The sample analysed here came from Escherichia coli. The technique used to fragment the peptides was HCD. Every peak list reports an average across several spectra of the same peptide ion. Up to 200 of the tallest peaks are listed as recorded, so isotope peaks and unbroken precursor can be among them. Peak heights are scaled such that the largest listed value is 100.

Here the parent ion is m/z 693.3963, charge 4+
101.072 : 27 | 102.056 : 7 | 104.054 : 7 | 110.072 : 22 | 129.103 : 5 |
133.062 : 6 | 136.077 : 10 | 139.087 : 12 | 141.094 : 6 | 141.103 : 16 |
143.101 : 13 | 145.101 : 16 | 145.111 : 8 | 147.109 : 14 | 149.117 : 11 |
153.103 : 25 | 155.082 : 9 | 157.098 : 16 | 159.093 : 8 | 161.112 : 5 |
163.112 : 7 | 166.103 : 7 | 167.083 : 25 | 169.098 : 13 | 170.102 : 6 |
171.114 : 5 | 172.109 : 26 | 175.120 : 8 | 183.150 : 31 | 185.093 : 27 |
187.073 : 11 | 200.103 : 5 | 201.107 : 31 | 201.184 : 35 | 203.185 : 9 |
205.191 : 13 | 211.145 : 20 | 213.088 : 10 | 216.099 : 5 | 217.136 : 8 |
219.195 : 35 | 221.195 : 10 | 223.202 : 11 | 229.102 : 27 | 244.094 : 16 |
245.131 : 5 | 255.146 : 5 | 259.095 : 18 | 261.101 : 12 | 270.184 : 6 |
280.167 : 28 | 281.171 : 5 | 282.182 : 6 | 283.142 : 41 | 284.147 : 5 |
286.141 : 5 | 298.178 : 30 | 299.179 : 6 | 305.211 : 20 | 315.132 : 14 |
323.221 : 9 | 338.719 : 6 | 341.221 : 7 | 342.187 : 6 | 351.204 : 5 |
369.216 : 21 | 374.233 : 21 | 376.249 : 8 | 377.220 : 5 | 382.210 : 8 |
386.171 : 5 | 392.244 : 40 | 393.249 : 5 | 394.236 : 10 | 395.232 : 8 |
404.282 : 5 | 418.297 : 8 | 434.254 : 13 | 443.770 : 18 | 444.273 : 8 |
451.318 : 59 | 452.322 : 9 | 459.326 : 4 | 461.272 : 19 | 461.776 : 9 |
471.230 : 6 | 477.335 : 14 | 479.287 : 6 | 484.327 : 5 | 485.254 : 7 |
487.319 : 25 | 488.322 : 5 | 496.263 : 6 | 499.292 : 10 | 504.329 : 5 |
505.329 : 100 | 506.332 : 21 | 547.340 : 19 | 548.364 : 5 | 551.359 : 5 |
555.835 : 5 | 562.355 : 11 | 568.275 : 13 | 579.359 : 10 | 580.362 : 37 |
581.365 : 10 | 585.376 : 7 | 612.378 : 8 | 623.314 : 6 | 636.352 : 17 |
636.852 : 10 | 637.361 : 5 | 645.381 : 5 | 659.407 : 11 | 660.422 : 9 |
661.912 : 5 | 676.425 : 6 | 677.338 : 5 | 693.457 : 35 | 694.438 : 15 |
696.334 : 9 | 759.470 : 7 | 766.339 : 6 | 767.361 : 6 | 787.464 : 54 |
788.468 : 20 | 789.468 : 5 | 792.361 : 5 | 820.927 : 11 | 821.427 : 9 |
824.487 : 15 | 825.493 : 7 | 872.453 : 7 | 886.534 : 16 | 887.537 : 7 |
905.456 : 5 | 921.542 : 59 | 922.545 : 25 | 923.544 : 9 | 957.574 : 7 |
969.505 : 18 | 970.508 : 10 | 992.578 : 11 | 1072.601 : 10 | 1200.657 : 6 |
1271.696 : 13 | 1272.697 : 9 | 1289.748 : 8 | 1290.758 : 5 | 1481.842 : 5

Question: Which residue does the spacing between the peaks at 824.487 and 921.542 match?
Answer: The gap comes to 97.055. The residue that fits is proline (P), residue mass 97.053.

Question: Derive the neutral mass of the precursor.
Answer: M = (m/z − 1.00728) × 4 = 2769.556 Da.

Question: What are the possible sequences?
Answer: (itraq8)-SIPGQVADQAPLPSLAPMLEK(itraq8)
Confidence: confident

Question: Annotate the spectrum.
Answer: imm(Q) at 101.072 | imm(E) at 102.056 | imm(M) at 104.054 | internal LPS-H2O at 280.167 | internal LPS-H2O M+1 at 281.171 | internal APL at 282.182 | internal PGQ at 283.142 | internal PGQ M+1 at 284.147 | internal VAD at 286.141 | internal LPS at 298.178 | internal LPS M+1 at 299.179 | tag ion at 305.211 | internal ADQ at 315.132 | internal PML at 342.187 | internal PSLA at 369.216 | internal PGQV at 382.210 | internal ADQA at 386.171 | b1 at 392.244 | b1 M+1 at 393.249 | internal PLPS at 395.232 | y1 at 451.318 | y1 M+1 at 452.322 | y5++ at 461.272 | y5++ M+1 at 461.776 | internal PMLE at 471.230 | a2 at 477.335 | b2-H2O at 487.319 | b2-H2O M+1 at 488.322 | b2 at 505.329 | b2 M+1 at 506.332 | y2-H2O at 562.355 | internal PGQVAD at 568.275 | internal PLPSLA at 579.359 | y2 at 580.362 | y2 M+1 at 581.365 | y9++ at 645.381 | b4 at 659.407 | y3-NH3 at 676.425 | a5 at 759.470 | b5 at 787.464 | b5 M+1 at 788.468 | b5 M+2 at 789.468 | y4 at 824.487 | y4 M+1 at 825.493 | b6 at 886.534 | b6 M+1 at 887.537 | y5 at 921.542 | y5 M+1 at 922.545 | y5 M+2 at 923.544 | b7 at 957.574 | y6 at 992.578 | b8 at 1072.601 | b9 at 1200.657 | b10 at 1271.696 | b10 M+1 at 1272.697 | y9 at 1289.748 | y9 M+1 at 1290.758 | b12 at 1481.842